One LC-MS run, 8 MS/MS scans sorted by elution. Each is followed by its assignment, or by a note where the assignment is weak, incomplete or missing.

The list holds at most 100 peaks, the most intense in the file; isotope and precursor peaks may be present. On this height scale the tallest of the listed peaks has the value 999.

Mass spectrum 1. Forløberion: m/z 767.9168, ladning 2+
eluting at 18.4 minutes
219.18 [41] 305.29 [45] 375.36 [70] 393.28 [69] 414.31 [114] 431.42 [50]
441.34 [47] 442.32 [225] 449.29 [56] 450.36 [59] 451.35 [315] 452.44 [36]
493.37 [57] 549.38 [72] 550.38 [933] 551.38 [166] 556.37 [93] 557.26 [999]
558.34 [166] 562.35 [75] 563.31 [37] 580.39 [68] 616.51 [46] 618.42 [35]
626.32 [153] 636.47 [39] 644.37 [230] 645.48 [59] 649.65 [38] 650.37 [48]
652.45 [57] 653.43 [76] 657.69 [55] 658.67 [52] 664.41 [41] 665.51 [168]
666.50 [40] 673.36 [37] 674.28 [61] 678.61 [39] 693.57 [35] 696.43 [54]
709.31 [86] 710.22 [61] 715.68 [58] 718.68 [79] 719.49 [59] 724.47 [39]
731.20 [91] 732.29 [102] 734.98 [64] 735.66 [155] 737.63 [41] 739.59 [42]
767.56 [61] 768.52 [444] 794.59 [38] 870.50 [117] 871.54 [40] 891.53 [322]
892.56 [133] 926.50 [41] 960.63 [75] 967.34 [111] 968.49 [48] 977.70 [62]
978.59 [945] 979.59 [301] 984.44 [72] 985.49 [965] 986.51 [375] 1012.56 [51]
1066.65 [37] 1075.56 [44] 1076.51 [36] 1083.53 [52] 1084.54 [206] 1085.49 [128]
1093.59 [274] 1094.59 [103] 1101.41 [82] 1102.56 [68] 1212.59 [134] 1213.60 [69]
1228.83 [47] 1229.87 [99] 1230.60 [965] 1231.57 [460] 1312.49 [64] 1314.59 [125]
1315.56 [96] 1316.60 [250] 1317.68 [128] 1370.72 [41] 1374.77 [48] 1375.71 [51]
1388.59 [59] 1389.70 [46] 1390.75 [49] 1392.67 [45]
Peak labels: {"451.35": "y1 +K[+304.2054]", "550.38": "y2 +V", "665.51": "y3 +D", "794.59": "y4 +E", "891.53": "y5 +P", "978.59": "y6 +S", "1093.59": "y7 +D", "442.32": "b1 +[+304.2054]-H", "557.26": "b2 +D", "644.37": "b3 +S", "870.50": "b5 +PE", "985.49": "b6 +D", "1084.54": "b7 +V", "960.63": "y6-H2O", "1075.56": "y7-H2O", "626.32": "b3-H2O", "414.31": "a1", "452.44": "y1 13C", "551.38": "y2 13C", "558.34": "b2 13C", "645.48": "b3 13C", "666.50": "y3 13C", "871.54": "b5 13C", "892.56": "y5 13C", "979.59": "y6 13C", "986.51": "b6 13C", "1085.49": "b7 13C", "1094.59": "y7 13C"}
Peptide matches:
1) [+304.2054]-HDSPEDVK[+304.2054], 99%
Mods: an iTRAQ 8-plex tag on the N-terminus and an iTRAQ 8-plex tag on K8
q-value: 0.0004
From protein: Stress-induced-phosphoprotein 1 (Stip1, O35814)
Residues the ladder does not order: none

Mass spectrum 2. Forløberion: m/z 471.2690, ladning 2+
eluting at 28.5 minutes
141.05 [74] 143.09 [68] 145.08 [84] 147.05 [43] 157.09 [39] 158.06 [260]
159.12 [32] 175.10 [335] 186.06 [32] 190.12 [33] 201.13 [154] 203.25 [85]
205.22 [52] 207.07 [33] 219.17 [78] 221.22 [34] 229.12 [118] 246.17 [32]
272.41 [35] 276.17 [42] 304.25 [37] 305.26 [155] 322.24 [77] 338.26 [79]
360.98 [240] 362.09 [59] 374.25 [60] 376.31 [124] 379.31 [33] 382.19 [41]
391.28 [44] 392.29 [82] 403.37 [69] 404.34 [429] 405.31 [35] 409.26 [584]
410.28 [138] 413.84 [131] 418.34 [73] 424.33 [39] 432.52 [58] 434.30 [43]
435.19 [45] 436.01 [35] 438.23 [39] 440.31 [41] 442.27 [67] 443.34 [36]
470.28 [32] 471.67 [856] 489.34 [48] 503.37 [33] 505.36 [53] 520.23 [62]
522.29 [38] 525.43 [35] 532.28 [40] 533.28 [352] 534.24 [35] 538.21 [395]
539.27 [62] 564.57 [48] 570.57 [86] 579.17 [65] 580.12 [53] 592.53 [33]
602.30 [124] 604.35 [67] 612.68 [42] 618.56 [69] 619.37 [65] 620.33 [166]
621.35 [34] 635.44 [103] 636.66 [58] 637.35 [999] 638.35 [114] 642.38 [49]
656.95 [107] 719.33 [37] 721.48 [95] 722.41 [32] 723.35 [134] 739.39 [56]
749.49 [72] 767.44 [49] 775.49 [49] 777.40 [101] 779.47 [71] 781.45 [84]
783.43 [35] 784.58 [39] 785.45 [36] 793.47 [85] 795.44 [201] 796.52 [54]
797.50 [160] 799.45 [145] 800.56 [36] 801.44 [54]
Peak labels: none made
Peptide matches: no reliable match

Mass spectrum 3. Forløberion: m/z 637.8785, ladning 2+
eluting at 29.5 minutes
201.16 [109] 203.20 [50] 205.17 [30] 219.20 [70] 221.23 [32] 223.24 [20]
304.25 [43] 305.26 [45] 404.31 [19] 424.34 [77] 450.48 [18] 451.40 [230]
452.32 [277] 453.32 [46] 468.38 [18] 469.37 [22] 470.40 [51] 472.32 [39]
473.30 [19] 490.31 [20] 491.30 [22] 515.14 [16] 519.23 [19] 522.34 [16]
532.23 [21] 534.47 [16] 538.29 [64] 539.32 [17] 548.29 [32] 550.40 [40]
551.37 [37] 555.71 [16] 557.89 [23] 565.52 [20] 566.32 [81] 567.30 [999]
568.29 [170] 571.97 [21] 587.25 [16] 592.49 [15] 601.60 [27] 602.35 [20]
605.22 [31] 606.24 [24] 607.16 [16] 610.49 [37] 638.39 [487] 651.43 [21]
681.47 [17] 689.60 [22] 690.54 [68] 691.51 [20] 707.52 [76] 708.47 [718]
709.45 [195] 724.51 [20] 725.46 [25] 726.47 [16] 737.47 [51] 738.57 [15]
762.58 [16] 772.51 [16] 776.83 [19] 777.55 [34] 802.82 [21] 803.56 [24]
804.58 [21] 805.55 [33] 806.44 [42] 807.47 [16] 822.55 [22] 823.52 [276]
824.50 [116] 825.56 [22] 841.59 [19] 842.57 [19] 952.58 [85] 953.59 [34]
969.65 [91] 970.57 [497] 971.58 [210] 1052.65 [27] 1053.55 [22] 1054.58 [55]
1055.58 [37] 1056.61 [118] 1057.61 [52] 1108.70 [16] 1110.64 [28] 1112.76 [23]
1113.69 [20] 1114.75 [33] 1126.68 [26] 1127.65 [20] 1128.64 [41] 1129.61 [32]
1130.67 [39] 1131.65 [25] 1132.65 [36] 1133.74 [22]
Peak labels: {"451.40": "y1 +K[+304.2054]", "304.25": "b3 +[+42.0106]-GFG", "806.44": "b7-H2O", "219.20": "a2", "807.47": "b7-H2O 13C"}
Peptide matches:
1) [+42.0106]-GFGFILFK[+304.2054], 45%

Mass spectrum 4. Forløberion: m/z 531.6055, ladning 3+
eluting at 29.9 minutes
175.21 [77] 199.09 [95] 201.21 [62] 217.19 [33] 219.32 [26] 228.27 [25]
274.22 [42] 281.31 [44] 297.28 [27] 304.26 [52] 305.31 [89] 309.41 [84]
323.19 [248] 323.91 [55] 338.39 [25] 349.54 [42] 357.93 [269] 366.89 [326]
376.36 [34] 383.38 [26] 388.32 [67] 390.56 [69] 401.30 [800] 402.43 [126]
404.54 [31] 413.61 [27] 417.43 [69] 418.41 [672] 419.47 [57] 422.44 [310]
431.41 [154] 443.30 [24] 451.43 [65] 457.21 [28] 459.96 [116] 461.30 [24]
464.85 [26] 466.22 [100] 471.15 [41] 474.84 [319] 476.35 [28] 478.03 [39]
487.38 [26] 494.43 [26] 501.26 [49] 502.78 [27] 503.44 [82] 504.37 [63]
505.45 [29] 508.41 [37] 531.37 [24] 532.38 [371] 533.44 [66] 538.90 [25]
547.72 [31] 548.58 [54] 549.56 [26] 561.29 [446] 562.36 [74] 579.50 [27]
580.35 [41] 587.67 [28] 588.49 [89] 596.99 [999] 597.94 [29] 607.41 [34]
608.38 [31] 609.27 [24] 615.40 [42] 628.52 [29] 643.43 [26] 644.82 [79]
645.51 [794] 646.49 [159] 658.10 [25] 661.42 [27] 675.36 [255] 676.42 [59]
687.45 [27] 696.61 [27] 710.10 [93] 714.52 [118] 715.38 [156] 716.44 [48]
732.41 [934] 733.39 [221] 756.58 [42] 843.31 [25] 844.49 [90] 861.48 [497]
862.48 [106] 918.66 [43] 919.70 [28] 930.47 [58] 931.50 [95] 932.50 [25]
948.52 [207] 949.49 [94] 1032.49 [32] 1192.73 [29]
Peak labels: {"175.21": "y1 +R", "304.26": "y2 +E", "401.30": "y3 +P", "561.29": "y4 +C[+57.0215]", "675.36": "y5 +N", "338.39": "y5^2", "732.41": "y6 +G", "366.89": "y6^2", "948.52": "y8 +SE", "474.84": "y8^2", "588.49": "y10^2 +NI", "418.41": "b1 +[+304.2054]-I", "918.66": "b6", "459.96": "b6^2", "1192.73": "b8 +NC[+57.0215]", "596.99": "b8^2", "710.10": "b10^2 +PE", "715.38": "y6-NH3", "628.52": "b3-NH3", "714.52": "b4-H2O", "422.44": "b5-H2O^2 or y7-H2O^2", "431.41": "y7^2 or b5^2", "645.51": "b3 or b9^2", "844.49": "y7-NH3 or b5-NH3", "861.48": "y7 or b5", "402.43": "y3 13C", "419.47": "b1 13C", "562.36": "y4 13C", "676.42": "y5 13C", "716.44": "y6-NH3 13C", "733.39": "y6 13C", "919.70": "b6 13C", "949.49": "y8 13C"}
Peptide matches:
1) [+304.2054]-INISEGNC[+57.0215]PER, 99%
Mods: an iTRAQ 8-plex tag on the N-terminus and carbamidomethylation on C8
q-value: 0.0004
Residues the ladder does not order: N2-I3, S4-E5

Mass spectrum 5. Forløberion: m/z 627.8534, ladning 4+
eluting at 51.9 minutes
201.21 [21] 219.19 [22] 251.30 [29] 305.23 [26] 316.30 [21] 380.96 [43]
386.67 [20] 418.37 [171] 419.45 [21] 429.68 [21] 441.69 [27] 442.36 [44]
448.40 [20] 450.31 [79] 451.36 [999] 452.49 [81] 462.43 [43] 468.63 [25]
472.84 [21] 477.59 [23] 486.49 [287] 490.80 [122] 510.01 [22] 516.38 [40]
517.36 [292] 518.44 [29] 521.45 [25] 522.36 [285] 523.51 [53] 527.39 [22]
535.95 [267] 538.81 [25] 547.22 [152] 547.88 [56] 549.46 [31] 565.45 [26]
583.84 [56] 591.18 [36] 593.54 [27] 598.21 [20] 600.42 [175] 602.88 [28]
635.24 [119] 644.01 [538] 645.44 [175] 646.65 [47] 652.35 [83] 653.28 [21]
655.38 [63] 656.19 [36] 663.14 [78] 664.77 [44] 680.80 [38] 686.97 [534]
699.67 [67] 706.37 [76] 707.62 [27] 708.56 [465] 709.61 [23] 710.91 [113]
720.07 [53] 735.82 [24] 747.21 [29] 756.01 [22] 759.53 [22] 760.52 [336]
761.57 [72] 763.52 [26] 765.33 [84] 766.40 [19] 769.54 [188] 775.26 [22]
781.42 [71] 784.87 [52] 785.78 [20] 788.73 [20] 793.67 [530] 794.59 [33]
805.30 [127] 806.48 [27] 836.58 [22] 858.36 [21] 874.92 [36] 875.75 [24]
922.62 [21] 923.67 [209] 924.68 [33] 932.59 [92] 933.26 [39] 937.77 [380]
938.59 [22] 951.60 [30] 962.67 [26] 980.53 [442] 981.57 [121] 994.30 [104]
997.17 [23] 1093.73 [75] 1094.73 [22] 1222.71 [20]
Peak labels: {"451.36": "y1 +K[+304.2054]", "522.36": "y2 +A", "486.49": "y6^2", "535.95": "y7^2 +V", "600.42": "y8^2 +E", "644.01": "y9^2 +S", "708.56": "y10^2 +E", "765.33": "y11^2 +L", "793.67": "y12^2 +G", "932.59": "y14^2 +DY", "418.37": "b1 +[+304.2054]-L", "517.36": "b2 +V", "645.44": "b3 +Q", "980.53": "b6 +DYG", "490.80": "b6^2", "1093.73": "b7 +L", "1222.71": "b8 +E", "655.38": "b9^2 +S", "769.54": "b11^2 +EV", "805.30": "b12^2 +A", "937.77": "b14^2 +QH", "994.30": "b15^2 +L", "710.91": "b10-H2O^2", "760.52": "b4 or b11-H2O^2", "923.67": "b5 or y14-H2O^2", "419.45": "b1 13C", "452.49": "y1 13C", "518.44": "b2 13C", "523.51": "y2 13C", "981.57": "b6 13C", "1094.73": "b7 13C"}
Peptide matches:
1) [+304.2054]-LVQDYGLESEVAQHLAK[+304.2054], 99%
Mods: an iTRAQ 8-plex tag on the N-terminus and an iTRAQ 8-plex tag on K17
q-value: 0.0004
From protein: Glycerol-3-phosphate dehydrogenase, mitochondrial (Gpd2, P35571)
Residues the ladder does not order: D4-Y5, Q13-H14

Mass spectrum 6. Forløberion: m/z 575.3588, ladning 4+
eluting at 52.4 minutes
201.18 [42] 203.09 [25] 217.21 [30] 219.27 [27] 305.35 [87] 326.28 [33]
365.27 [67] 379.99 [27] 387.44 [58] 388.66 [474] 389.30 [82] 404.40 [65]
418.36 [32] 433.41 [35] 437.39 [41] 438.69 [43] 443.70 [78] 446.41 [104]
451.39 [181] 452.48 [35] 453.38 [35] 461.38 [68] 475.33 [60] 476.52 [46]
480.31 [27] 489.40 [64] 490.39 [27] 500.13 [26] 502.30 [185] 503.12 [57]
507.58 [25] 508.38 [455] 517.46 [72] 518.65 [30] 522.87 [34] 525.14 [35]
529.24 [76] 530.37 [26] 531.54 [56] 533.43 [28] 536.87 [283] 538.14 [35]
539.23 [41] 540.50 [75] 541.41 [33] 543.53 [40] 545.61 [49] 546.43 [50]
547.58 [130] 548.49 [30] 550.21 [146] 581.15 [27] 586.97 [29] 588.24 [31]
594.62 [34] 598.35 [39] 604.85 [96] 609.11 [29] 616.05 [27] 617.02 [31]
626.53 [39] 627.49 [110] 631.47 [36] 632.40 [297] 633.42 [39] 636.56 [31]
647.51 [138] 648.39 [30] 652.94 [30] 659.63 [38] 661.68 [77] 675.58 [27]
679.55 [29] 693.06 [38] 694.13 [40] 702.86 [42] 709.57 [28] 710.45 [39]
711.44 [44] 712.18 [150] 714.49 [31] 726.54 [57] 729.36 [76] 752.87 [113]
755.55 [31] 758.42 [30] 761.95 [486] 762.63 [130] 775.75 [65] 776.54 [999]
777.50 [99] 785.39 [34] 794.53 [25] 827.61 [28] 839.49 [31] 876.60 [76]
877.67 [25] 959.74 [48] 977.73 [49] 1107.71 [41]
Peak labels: {"451.39": "y1 +K[+304.2054]", "679.55": "y3 +LD", "776.54": "y4 +P", "388.66": "y4^2", "604.85": "y5^2 +K[+304.2054]", "712.18": "y7^2 +TI", "404.40": "b1 +[+304.2054]-V", "517.46": "b2 +L", "632.40": "b3 +D", "876.60": "b5 +PF", "761.95": "b8^2 +TIK[+304.2054]", "433.41": "y1-H2O", "711.44": "b4-H2O", "536.87": "b7-H2O^2", "452.48": "y1 13C", "518.65": "b2 13C", "633.42": "b3 13C", "777.50": "y4 13C", "877.67": "b5 13C"}
Peptide matches:
1) [+304.2054]-VLDPFTIK[+304.2054]PLDK[+304.2054], 99%
Mods: an iTRAQ 8-plex tag on the N-terminus, an iTRAQ 8-plex tag on K8 and an iTRAQ 8-plex tag on K12
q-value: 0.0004
From protein: Transketolase (Tkt, P50137)
Residues the ladder does not order: P4-F5, T6-I7, L10-D11

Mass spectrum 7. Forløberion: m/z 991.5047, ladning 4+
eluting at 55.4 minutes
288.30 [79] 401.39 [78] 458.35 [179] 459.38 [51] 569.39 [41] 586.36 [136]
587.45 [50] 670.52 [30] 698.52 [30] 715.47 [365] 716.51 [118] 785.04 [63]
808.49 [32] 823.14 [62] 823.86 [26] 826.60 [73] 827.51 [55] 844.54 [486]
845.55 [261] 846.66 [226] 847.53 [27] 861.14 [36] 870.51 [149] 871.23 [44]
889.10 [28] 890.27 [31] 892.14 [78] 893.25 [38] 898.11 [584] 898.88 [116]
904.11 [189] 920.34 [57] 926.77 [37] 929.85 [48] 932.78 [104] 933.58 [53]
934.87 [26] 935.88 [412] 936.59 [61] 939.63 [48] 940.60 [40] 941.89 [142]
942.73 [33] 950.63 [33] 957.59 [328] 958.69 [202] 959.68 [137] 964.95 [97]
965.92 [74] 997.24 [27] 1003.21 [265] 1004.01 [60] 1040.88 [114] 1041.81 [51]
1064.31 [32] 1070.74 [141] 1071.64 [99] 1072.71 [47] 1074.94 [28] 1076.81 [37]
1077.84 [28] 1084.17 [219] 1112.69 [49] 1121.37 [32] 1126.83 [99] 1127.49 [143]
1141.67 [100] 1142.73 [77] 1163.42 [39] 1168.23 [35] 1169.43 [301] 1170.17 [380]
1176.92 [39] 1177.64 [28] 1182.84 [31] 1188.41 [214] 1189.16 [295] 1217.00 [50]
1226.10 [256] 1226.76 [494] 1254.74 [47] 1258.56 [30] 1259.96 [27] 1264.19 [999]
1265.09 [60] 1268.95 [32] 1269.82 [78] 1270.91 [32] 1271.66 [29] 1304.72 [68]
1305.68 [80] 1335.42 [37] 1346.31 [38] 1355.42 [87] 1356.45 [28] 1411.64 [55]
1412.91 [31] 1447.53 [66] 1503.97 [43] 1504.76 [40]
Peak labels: {"288.30": "y2 +IR", "401.39": "y3 +L", "458.35": "y4 +G", "586.36": "y5 +Q", "715.47": "y6 +E", "844.54": "y7 +E", "957.59": "y8 +L", "1070.74": "y9 +L", "1141.67": "y10 +A", "1254.74": "y11 +L", "1226.76": "b9", "1355.42": "b23^2", "904.11": "b23^3", "941.89": "b24^3 +L", "1503.97": "b26^2 +AL", "1040.88": "b27^3 +L", "1126.83": "b29^3 +EE", "1169.43": "b30^3 +Q", "1188.41": "b31^3 +G", "1226.10": "b32^3 +L", "569.39": "y5-NH3", "939.63": "y8-H2O", "1003.21": "b26^3 or b16-H2O^2", "459.38": "y4 13C", "587.45": "y5 13C", "716.51": "y6 13C", "958.69": "y8 13C", "1071.64": "y9 13C", "1142.73": "y10 13C"}
Peptide matches:
1) [+304.2054]-SAHLC[+57.0215]QPAGIHIC[+57.0215]DGTEAENAATLALLEEQGLIR, 99%
Mods: an iTRAQ 8-plex tag on the N-terminus, carbamidomethylation on C5 and carbamidomethylation on C13
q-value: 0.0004
Residues the ladder does not order: S1-G9, I10-T23, I33-R34

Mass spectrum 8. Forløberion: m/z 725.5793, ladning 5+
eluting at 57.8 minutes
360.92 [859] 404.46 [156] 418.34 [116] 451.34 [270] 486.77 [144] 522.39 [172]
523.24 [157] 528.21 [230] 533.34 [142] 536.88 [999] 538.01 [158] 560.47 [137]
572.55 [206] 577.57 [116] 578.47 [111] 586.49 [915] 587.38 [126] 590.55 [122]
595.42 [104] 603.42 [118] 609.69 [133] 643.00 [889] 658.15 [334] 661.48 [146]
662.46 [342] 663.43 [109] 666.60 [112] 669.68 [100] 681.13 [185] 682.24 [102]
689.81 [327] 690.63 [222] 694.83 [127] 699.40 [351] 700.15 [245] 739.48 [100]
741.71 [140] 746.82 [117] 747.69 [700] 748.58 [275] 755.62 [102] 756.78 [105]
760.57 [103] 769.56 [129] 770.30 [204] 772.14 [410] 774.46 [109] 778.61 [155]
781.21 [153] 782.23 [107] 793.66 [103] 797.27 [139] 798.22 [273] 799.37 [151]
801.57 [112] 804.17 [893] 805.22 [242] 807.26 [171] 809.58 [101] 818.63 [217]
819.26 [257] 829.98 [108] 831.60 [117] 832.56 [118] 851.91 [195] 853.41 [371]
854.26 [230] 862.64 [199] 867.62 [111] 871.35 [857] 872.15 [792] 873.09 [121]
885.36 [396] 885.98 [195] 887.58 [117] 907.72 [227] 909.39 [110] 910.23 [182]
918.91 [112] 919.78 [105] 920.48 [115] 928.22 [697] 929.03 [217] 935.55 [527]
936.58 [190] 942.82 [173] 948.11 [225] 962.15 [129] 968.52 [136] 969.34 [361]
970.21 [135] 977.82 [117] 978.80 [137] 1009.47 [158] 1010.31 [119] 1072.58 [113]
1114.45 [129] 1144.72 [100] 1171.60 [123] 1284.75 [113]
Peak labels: {"451.34": "y1 +K[+304.2054]", "360.92": "y3^2 +LR", "747.69": "y9^2", "804.17": "y10^2 +L", "404.46": "b1 +[+304.2054]-V", "533.34": "b2 +E", "662.46": "b3 +E", "935.55": "b6 +SGE", "1072.58": "b7 +H", "536.88": "b7^2", "1171.60": "b8 +V", "586.49": "b8^2", "1284.75": "b9 +I", "643.00": "b9^2", "699.40": "b10^2 +L", "807.26": "b13^2 +GTG", "871.35": "b14^2 +E", "928.22": "b15^2 +L", "663.43": "b3 13C", "936.58": "b6 13C"}
Peptide matches:
1) [+304.2054]-VEESGEHVILGTGELYLDC[+57.0215]VM[+15.9949]HDLRK[+304.2054], 99%
Mods: an iTRAQ 8-plex tag on the N-terminus, carbamidomethylation on C19, oxidation on M21 and an iTRAQ 8-plex tag on K26
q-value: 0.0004
From protein: 116 kDa U5 small nuclear ribonucleoprotein component (Eftud2, F1LM66)
Residues the ladder does not order: S4-E6, G11-G13, D18-D23, L24-R25

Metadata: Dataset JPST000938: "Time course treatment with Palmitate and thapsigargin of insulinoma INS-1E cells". Organism(s): Rattus rattus. Recorded for this sample: material: INS-1E insulinoma cells; strain: INS-1E. Protease used: trypsin. Instrument used: LTQ Orbitrap Velos. Fragmentation used: CID. Fragment m/z values are accurate only to about 0.5.